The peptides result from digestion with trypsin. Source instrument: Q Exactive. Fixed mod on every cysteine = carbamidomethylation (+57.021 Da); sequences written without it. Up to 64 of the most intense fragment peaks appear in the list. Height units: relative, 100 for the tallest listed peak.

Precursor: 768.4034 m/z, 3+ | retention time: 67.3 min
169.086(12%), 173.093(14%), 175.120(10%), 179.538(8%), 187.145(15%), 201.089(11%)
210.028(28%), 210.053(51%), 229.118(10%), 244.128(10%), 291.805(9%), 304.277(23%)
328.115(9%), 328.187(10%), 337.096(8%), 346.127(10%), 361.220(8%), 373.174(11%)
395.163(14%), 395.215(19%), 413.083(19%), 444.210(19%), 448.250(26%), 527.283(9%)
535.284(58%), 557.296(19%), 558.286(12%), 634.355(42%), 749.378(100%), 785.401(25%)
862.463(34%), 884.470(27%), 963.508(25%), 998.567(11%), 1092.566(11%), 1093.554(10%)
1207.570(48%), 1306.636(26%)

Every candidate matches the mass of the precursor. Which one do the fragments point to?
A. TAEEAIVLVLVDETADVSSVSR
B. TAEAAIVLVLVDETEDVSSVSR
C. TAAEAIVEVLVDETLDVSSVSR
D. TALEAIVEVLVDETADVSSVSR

TAAEAIVEVLVDETLDVSSVSR (C).

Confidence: 0.99
Fragment matches: 175.120 (y1) | 361.220 (y3) | 448.250 (y4) | 535.284 (y5) | 634.355 (y6) | 749.378 (y7) | 862.463 (y8) | 963.508 (y9) | 1092.566 (y10) | 1207.570 (y11) | 1306.636 (y12) | 173.093 (b2) | 244.128 (b3) | 373.174 (b4) | 444.210 (b5) | 557.296 (b6) | 785.401 (b8) | 884.470 (b9) | 201.089 (int(AE)) | 229.118 (int(VE)) | 328.115 (int(DET-18)) | 328.187 (int(VEV)) | 346.127 (int(DET))